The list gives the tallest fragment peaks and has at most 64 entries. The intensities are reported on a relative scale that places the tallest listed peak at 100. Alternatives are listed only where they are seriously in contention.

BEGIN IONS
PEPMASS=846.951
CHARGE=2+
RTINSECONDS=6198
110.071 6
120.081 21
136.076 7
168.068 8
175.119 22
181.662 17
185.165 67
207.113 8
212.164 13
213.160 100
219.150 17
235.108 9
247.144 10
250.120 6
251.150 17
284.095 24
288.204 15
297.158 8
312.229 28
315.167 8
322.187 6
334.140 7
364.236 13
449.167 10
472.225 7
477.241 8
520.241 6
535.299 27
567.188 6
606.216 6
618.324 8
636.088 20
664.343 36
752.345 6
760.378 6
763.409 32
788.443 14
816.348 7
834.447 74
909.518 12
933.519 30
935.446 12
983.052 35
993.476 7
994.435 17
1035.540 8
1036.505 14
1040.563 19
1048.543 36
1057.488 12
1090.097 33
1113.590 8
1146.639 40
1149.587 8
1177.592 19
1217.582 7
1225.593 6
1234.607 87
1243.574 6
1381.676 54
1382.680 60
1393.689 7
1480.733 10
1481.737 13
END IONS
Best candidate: VLVFGEDVAVEGGVFR [confident]
PTMs: none; Calculated monoisotopic mass: 1691.8883 Da; Bonds covered: 12 of 15; From protein: 3-methyl-2-oxobutanoate dehydrogenase subunit beta (bkdB, P9WIS1); Location: 46-61; Precursor neutral mass: 1691.887 Da
Labelled peaks: 175.119 (y1) | 322.187 (y2) | 535.299 (y5) | 664.343 (y6) | 763.409 (y7) | 834.447 (y8) | 933.519 (y9) | 1048.543 (y10) | 1177.592 (y11) | 1234.607 (y12) | 1381.676 (y13) | 1480.733 (y14) | 213.160 (b2) | 312.229 (b3) | 1217.582 (y12-NH3) | 185.165 (a2) | 219.150 (internal-VF-CO) | 247.144 (internal-VF) | 334.140 (internal-FGE) | 449.167 (internal-FGED) | 120.081 (imm F) | 1382.680 (y13 13C) | 1481.737 (y14 13C)

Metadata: Sample species: Mycobacterium tuberculosis H37Rv. Proteolysis was carried out with trypsin. MS used: Orbitrap Eclipse.